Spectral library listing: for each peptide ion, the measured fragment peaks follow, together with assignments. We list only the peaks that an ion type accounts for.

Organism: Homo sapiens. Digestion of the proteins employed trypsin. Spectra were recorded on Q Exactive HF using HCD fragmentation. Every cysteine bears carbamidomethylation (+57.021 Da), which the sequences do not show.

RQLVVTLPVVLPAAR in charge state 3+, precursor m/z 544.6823
115.069	46	y(2)-NH3++
169.134	480	int. PV-CO
175.119	242	y(1)
183.150	54	int. LP-CO
197.129	470	int. PV
211.144	53	int. LP
296.198	175	int. PVV
397.218	94	y(4)-NH3
414.246	662	y(4)
497.319	180	b(4)
527.329	335	y(5)
596.388	196	b(5)
626.397	759	y(6)
669.441	65	a(6)
679.427	537	b(6)-H2O
697.438	508	b(6)
725.469	246	y(7)
782.529	429	a(7)
810.519	686	b(7)
822.520	999	y(8)
1006.645	62	b(9)
How sure: 99%

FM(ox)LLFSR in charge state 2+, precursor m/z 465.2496
86.097	999	imm(L/I)
120.081	724	imm(F)
175.120	114	y(1)
231.114	135	b(2)-CH4SO
295.112	115	b(2)
409.217	93	y(3)
522.300	119	y(4)
635.390	419	y(5)
How sure: 99%

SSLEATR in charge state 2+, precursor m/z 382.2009
60.045	148	a(1)
74.061	119	imm(T)
84.045	198	imm(E-H2O)
86.097	999	imm(L/I)
102.055	177	imm(E)
112.087	68	imm(R-NH3)
147.077	195	a(2)
158.093	54	y(1)-NH3
173.129	96	int. SL-CO
175.072	119	b(2)
175.119	218	y(1)
183.113	31	int. SL-H2O
201.124	80	int. SL
215.139	62	int. LE-CO
243.133	42	int. LE
259.141	35	y(2)-NH3
270.145	35	b(3)-H2O
276.166	41	y(2)
347.204	183	y(3)
458.235	57	y(4)-H2O
476.246	212	y(4)
589.333	79	y(5)
How sure: 99%

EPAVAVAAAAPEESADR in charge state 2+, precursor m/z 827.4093
143.118	197	int. AV-CO
169.097	66	int. PA
171.113	70	int. AV
175.119	182	y(1)
199.109	39	a(2)
227.103	25	b(2)
242.150	41	int. AVA
268.166	124	int. PAV
280.129	25	b(3)-H2O
298.139	106	b(3)
339.202	138	int. PAVA
379.198	493	b(4)-H2O
397.208	80	b(4)
438.272	105	int. PAVAV
448.216	74	y(4)
450.235	508	b(5)-H2O
468.245	166	b(5)
549.303	181	b(6)-H2O
567.314	89	b(6)
577.263	28	y(5)
620.341	88	b(7)-H2O
638.352	65	b(7)
709.390	61	b(8)
786.325	24	y(7)-NH3
803.355	422	y(7)
874.388	371	y(8)
945.428	451	y(9)
1016.463	515	y(10)
1087.502	999	y(11)
1186.574	436	y(12)
1257.606	549	y(13)
1356.682	70	y(14)
How sure: 99%